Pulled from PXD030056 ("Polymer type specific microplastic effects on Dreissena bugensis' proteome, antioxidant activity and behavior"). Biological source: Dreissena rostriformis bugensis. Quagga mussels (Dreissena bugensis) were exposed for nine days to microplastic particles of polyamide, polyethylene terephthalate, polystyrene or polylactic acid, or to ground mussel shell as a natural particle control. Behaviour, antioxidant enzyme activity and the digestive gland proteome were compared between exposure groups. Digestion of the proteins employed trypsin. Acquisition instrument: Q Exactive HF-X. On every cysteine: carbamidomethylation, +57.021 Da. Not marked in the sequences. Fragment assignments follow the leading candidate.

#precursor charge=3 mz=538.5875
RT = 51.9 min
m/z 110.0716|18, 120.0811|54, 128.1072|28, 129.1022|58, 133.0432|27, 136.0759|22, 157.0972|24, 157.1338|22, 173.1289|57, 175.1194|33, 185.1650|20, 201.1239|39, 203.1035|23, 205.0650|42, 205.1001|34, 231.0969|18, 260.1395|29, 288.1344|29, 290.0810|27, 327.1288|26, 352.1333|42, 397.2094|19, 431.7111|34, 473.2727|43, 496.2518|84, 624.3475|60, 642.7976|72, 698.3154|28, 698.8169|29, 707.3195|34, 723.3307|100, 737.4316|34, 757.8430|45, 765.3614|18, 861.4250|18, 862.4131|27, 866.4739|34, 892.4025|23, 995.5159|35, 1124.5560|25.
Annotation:
* 175.12 = y1
* 496.25 = y4
* 624.35 = y5
* 737.43 = y6
* 866.47 = y7
* 995.52 = y8
* 1124.56 = y9
* 642.80 = y10^2
* 707.32 = y11^2
* 757.84 = y12^2
* 201.12 = b2
* 698.32 = y11-H2O^2
* 173.13 = a2
* 203.10 = TE-CO internal
* 231.10 = TE internal
* 290.08 = EC internal
* 133.04 = C(cam) immonium
* 136.08 = Y immonium
* 698.82 = y11-H2O^2 M+1
Candidate: VTECEEEIKGYTR (0.99)
Mods: only the fixed ones
Formula: C67H108N18O26S
Monoisotopic mass: 1612.7403 Da
Precursor mass error: +0.2 ppm
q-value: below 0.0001
Neutral mass: 1612.741 Da